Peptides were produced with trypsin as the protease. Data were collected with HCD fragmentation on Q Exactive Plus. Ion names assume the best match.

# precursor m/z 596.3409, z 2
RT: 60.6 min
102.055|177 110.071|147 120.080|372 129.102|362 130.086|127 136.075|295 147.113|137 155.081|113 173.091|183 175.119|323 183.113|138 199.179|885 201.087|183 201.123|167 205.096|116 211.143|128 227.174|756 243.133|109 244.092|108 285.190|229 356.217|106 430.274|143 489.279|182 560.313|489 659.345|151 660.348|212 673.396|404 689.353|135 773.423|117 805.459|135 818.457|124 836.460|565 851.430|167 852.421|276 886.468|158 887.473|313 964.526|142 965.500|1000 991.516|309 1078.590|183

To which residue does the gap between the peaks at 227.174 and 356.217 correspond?
The peaks are 129.043 apart, matching glutamate (E) with residue mass 129.043.

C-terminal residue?
Arginine, i.e. R.

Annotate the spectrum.
102.055 immonium E
136.075 immonium Y
175.119 y1
199.179 a2
227.174 b2
243.133 int(LE)
356.217 b3
489.279 y4
560.313 y5
673.396 y6
818.457 y7-H2O
836.460 y7
965.500 y8
1078.590 y9

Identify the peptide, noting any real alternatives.
1) ILEYLAVQSR, probability 99%

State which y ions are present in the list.
y1, y4, y5, y6, y7, y8 and y9.

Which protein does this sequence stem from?
Lon protease (lon, Q9KQS8), residues 333 to 342.

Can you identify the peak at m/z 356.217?
m/z 356.217 is b3: the first 3 residues (ILE), charge 1+.